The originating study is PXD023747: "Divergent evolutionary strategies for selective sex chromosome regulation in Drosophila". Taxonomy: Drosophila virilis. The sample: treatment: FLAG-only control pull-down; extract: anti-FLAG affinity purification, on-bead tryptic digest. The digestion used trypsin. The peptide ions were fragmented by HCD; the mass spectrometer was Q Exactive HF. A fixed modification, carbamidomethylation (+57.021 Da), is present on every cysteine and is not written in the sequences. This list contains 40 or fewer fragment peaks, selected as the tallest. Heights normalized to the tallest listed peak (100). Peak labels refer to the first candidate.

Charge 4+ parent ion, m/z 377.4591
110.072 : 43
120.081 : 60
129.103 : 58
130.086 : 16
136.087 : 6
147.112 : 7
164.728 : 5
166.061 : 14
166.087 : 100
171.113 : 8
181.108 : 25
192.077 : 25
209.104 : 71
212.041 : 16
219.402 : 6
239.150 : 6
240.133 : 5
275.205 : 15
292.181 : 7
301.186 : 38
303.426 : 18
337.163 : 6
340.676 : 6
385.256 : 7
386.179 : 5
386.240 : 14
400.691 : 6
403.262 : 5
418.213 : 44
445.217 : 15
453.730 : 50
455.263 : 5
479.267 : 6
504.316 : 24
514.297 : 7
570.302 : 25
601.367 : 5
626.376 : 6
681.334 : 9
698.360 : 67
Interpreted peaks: {"147.112": "y1 +K", "275.205": "y2 +K", "403.262": "y3 +Q", "504.316": "y4 +T", "601.367": "y5 +P", "301.186": "y5++", "479.267": "y12+++", "209.104": "b2 +AH", "337.163": "b3 +Q", "453.730": "b8++", "129.103": "y1-H2O", "130.086": "y1-NH3", "385.256": "y3-H2O", "386.240": "y3-NH3", "292.181": "y5-H2O++", "445.217": "b8-NH3++", "181.108": "a2", "386.179": "internal RND", "455.263": "internal PTQK", "110.072": "H immonium"}
Proposed sequence: AHQAIRNDPTQKK (confidence 99%)
Mods: none
Formula: C63H107N23O20
Theoretical neutral mass: 1505.8063 Da
Error: +0.7 ppm
Protein: Large ribosomal subunit protein uL18 (Dvir\GJ15046, A0A0Q9WH39)
Residues: 243-255
Species: Drosophila virilis